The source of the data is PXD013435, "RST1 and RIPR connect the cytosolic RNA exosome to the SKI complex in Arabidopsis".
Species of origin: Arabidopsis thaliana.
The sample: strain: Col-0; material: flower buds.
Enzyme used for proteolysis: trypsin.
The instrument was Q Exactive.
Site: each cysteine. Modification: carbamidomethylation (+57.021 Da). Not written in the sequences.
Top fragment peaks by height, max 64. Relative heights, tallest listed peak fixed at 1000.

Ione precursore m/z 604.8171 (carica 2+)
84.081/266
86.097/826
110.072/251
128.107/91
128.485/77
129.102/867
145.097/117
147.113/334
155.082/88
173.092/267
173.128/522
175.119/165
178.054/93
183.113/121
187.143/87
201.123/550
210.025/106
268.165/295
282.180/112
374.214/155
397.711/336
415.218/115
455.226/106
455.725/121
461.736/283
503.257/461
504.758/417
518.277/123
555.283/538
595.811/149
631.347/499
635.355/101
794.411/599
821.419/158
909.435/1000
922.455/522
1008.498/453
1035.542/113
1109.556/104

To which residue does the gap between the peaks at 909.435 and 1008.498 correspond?
The observed gap, 99.063, agrees with the residue mass of valine (V), 99.068.

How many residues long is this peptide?
Peptide length = 10 residues.

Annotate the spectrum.
y1 = 175.119, y3 = 374.214, y4 = 503.257, y5 = 631.347, y6 = 794.411, y6++ = 397.711, y7 = 909.435, y7++ = 455.226, y8 = 1008.498, y8++ = 504.758, y9 = 1109.556, y9++ = 555.283, b2 = 201.123, b4 = 415.218, b2-H2O = 183.113, b3-H2O = 282.180, a2 = 173.128, precursor-H2O++ = 595.811, K-NH3 immonium = 84.081, y7++ M+1 = 455.725

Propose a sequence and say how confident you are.
VTVDYKEAQR
How sure: very strong